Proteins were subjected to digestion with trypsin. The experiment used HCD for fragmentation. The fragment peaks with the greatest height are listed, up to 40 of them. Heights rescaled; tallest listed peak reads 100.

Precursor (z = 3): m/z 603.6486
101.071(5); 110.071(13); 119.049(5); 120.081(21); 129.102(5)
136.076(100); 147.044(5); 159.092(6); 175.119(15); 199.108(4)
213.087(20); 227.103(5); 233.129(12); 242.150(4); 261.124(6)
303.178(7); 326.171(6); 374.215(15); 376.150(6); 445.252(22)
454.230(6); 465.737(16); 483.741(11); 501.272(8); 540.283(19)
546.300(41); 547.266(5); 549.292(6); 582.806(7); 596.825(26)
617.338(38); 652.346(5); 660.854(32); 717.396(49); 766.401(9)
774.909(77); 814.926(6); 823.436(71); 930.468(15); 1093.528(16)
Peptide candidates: unidentified
Precursor neutral mass: 1807.924 Da